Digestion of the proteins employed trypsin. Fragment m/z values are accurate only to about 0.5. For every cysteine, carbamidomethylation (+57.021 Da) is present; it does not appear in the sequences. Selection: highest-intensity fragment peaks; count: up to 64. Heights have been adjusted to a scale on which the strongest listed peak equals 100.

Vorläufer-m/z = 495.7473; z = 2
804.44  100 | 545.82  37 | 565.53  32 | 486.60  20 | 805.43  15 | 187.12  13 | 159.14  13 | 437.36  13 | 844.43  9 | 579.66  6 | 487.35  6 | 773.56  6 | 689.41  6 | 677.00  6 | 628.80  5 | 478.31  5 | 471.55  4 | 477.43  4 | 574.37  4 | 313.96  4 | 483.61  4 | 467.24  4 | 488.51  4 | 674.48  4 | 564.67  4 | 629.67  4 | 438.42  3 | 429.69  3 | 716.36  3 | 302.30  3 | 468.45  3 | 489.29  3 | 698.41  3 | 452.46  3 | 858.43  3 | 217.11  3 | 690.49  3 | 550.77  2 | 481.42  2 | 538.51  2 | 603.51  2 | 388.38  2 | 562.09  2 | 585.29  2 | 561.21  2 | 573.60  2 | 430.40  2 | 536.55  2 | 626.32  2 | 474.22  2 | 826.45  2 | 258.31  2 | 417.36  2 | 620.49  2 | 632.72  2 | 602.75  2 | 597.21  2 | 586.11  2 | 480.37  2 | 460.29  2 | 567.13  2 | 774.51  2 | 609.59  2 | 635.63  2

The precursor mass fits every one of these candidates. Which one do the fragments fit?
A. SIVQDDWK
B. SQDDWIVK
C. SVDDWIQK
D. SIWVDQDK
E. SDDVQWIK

C, SVDDWIQK.

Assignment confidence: 0.99
What each peak is:
mz,ion
187.12,b2
388.38,y3
486.60,p-H2O^2
574.37,y4
585.29,b5-H2O
689.41,y5
690.49,y5 M+1
698.41,b6-H2O
716.36,b6
804.44,y6
805.43,y6 M+1
826.45,b7-H2O
844.43,b7